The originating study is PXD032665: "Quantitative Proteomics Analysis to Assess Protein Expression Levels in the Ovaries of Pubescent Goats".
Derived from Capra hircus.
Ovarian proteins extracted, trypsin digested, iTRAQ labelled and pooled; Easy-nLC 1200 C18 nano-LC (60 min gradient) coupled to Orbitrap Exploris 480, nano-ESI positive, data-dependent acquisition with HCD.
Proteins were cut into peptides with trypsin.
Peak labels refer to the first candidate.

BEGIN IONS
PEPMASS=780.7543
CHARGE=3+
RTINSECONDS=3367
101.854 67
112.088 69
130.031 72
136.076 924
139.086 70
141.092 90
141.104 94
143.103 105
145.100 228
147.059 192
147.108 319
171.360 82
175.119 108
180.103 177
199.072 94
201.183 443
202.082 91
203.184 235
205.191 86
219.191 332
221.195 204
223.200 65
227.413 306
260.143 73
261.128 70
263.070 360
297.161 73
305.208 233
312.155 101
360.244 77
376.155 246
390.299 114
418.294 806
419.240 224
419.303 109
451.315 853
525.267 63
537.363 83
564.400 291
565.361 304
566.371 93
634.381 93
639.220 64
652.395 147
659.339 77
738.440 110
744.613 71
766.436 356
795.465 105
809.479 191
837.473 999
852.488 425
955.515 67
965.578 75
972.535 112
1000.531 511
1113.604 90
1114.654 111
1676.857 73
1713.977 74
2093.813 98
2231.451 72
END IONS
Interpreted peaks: 451.315 (y1); 564.400 (y2); 738.440 (y3); 795.465 (y4); 852.488 (y5); 965.578 (y6); 418.294 (b1); 565.361 (b2); 652.395 (b3); 766.436 (b4); 837.473 (b5); 1000.531 (b6); 1113.604 (b7); 634.381 (b3-H2O); 390.299 (a1); 537.363 (a2); 809.479 (a5); 972.535 (a6); 202.082 (internal SN); 263.070 (internal M(ox)D); 136.076 (immonium Y); 305.208 (tag ion)
Assignment: (itraq8)-LFSNAYLM(ox)DLGGC(pam)IK(itraq8)
Match confidence: 0.90
Modified residues: an iTRAQ 8-plex tag on the N-terminus, oxidation on M8, propionamide on C13 and an iTRAQ 8-plex tag on K15
Mass error: -2.9 ppm
Explained intensity: 58%
Cleavages seen: 13 of 14
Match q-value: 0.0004
Measured neutral mass: 2339.241 Da
Order not shown by the fragments: M8-D9